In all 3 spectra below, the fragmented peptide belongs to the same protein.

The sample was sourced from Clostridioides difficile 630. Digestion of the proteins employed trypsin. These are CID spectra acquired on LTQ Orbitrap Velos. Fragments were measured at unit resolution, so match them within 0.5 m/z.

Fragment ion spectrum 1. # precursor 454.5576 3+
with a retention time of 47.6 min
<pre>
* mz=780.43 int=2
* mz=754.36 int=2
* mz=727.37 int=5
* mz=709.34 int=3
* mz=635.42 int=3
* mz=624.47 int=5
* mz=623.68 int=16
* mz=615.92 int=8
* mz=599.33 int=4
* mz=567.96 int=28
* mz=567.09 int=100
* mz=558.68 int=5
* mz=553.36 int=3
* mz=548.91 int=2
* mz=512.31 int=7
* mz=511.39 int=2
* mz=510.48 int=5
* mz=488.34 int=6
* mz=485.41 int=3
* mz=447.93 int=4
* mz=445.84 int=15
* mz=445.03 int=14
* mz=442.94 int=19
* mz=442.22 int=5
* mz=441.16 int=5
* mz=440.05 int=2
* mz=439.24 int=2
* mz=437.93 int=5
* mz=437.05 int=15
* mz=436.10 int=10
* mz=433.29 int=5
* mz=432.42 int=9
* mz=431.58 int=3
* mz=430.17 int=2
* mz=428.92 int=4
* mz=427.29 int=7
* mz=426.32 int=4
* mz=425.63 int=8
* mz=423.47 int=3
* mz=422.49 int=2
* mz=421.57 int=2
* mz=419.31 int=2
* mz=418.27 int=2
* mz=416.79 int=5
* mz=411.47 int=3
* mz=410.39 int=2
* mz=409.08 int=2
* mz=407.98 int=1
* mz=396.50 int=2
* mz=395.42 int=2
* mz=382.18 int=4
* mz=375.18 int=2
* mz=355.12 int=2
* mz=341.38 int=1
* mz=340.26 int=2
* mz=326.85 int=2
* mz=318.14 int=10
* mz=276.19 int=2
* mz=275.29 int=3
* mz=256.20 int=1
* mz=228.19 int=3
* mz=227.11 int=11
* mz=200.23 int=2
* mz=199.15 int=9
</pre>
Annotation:
m/z 318.14: b5 2+
m/z 375.18: b3
m/z 441.16: y3
m/z 488.34: b4
m/z 512.31: y4
m/z 635.42: b5
m/z 727.37: y6
Candidates, best first:
#1 INM[+15.9949]IM[+15.9949]QSAFFK, probability 99%

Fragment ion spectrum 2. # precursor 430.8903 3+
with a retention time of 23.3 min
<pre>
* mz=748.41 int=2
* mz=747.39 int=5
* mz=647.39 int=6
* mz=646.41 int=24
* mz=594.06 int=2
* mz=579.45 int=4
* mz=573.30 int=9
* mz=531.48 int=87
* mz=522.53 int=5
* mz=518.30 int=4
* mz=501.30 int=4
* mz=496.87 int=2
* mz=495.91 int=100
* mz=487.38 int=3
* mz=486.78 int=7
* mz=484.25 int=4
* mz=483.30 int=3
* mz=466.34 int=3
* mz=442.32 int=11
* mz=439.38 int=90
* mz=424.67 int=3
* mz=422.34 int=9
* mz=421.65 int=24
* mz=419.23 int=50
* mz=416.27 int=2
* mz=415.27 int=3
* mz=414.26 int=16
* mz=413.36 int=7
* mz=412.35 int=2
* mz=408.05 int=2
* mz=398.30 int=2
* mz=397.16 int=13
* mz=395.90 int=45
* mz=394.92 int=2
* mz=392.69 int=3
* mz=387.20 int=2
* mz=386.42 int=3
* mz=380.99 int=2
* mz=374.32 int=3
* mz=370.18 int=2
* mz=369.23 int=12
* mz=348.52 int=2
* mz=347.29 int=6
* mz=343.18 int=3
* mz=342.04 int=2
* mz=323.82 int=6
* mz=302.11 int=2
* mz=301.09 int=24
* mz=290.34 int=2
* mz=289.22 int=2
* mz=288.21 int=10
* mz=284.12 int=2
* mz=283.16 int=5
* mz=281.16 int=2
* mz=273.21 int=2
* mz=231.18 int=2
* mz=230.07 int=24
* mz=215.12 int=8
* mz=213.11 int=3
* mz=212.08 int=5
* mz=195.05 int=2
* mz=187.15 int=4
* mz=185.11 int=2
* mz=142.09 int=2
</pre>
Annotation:
m/z 212.08: b2-H2O
m/z 230.07: b2
m/z 283.16: b3-H2O
m/z 301.09: b3
m/z 347.29: y6 2+
m/z 395.90: y7 2+
m/z 397.16: b4-NH3
m/z 398.30: b4-NH3 M+1
m/z 414.26: b4
m/z 415.27: b4 M+1
m/z 439.38: y8 2+
m/z 442.32: y4
m/z 483.30: b5-H2O
m/z 484.25: b5-NH3
m/z 495.91: y9 2+
m/z 501.30: b5
m/z 531.48: y10 2+
Candidates, best first:
#1 DNALSPNHPVAR, probability 99%

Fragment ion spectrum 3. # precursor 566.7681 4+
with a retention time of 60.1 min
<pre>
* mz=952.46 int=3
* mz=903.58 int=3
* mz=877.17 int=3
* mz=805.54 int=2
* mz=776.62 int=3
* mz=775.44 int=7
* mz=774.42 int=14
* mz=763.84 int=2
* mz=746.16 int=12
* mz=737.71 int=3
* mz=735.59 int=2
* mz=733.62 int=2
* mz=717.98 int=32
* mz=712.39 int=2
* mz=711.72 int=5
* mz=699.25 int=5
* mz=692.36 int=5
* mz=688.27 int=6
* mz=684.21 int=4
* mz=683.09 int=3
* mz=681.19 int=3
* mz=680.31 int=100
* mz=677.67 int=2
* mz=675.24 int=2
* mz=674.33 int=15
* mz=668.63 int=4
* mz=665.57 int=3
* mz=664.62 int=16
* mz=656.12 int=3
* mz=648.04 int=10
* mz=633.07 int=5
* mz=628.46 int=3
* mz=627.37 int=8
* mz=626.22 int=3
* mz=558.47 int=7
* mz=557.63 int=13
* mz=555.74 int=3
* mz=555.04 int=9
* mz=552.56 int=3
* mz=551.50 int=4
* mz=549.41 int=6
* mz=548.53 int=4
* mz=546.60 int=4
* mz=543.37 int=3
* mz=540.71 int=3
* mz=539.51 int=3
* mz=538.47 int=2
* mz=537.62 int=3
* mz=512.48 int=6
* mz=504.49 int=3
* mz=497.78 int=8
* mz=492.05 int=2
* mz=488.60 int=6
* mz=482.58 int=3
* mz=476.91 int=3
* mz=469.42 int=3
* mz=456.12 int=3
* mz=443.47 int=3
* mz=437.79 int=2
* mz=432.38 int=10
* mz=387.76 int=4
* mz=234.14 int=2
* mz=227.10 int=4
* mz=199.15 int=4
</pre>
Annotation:
m/z 234.14: y2
m/z 497.78: b13 3+
m/z 627.37: y5
m/z 628.46: y5 M+1
m/z 664.62: b12 2+
m/z 680.31: y17 3+
m/z 717.98: y18 3+
m/z 746.16: b13 2+
m/z 774.42: y6
m/z 775.44: y6 M+1
Candidates, best first:
#1 IIGDHTEKYAQAYFDYDSK, probability 99%

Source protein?
Pyruvate:ferredoxin oxidoreductase (pfo, Q183B6).

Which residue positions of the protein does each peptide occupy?
DNALSPNHPVAR (205-216), IIGDHTEKYAQAYFDYDSK (439-457), INMIMQSAFFK (557-567).

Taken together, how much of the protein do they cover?
A total of 42 of 1179 residues (4%).